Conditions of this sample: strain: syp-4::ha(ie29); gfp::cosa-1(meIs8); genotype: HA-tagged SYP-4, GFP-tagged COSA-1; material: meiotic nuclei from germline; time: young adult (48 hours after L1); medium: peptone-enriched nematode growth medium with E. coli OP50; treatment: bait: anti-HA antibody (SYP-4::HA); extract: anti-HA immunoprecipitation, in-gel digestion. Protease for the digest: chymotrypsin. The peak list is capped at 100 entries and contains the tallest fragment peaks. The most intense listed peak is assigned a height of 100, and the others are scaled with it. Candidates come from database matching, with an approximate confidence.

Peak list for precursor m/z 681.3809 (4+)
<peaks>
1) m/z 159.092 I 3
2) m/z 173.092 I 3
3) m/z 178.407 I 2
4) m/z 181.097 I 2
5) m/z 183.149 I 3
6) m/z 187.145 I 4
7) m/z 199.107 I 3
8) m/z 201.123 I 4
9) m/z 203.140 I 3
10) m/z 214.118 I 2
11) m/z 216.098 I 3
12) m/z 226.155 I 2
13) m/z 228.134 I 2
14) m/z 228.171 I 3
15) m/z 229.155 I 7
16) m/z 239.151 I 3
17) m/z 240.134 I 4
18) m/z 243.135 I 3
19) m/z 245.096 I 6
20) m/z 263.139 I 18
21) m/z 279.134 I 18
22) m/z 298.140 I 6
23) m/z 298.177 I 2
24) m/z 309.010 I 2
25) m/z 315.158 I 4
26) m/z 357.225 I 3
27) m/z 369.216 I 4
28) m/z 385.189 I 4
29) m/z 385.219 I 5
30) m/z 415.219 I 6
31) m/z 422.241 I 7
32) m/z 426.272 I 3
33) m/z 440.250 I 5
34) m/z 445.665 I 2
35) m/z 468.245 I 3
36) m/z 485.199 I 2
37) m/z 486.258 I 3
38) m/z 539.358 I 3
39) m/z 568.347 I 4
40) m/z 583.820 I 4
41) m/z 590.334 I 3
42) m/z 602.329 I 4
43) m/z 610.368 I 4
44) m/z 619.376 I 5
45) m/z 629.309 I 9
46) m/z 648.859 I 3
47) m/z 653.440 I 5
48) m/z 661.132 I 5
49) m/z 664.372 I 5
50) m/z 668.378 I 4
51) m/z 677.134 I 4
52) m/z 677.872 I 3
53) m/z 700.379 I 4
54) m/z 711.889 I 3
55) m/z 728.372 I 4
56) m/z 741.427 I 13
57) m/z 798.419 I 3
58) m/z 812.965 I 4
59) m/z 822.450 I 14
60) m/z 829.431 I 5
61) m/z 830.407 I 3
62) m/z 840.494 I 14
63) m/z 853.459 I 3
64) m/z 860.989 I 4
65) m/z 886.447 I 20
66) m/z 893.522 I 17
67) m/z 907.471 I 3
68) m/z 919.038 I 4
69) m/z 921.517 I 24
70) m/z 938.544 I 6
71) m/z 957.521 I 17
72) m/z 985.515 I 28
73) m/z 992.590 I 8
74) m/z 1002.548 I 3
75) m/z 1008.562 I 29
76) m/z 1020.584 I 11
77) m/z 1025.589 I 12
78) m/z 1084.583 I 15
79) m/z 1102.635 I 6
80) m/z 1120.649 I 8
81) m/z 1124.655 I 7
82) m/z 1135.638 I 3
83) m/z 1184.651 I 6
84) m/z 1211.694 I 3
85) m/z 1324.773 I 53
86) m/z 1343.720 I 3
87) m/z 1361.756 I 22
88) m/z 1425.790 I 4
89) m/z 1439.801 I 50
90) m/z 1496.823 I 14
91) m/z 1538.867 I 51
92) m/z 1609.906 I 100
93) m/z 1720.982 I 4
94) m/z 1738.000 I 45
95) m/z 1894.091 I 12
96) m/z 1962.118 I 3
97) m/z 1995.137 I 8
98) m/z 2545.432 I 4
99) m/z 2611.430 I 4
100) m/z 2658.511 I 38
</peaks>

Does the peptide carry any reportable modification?
Yes. Modification(s): oxidation on M5.

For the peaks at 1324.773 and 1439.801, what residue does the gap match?
Measured gap 115.028 versus residue mass 115.027: a match to aspartate (D).

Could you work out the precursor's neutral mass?
2721.494 Da, found by subtracting 1.00728 from the m/z and multiplying the difference by 4.

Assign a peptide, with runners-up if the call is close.
VREPM(ox)VTGVKAVDSLVPIGRGQREL [99%]

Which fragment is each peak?
602.329 -> y5+, 1025.589 -> y9+, 1124.655 -> y10+, 619.376 -> y11++, 1324.773 -> y12+, 1439.801 -> y13+, 1538.867 -> y14+, 1609.906 -> y15+, 1738.000 -> y16+, 919.038 -> y17++, 1894.091 -> y18+, 1995.137 -> y19+, 385.219 -> b3+, 629.309 -> b5+, 315.158 -> b5++, 728.372 -> b6+, 829.431 -> b7+, 415.219 -> b7++, 886.447 -> b8+, 985.515 -> b9+, 1184.651 -> b11+, 243.135 -> y2-H2O+, 798.419 -> y7-NH3+, 1008.562 -> y9-NH3+, 610.368 -> y11-H2O++, 711.889 -> y13-NH3++, 1720.982 -> y16-NH3+, 860.989 -> y16-NH3++, 938.544 -> y18-H2O++, 239.151 -> b2-NH3+, 822.450 -> b8-CH4SO+, 921.517 -> b9-CH4SO+, 1120.649 -> b11-CH4SO+, 583.820 -> b11-H2O++, 357.225 -> a3+, 700.379 -> a6+, 957.521 -> a9+, 1361.756 -> precursor++, 201.123 -> internal VT, 228.171 -> internal VK, 245.096 -> internal PM(ox)

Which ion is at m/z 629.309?
Assignment for m/z 629.309: b5+, i.e. the first 5 residues (VREPM), charge 1+.

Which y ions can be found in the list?
y5, y9, y10, y11, y12, y13, y14, y15, y16, y17, y18 and y19.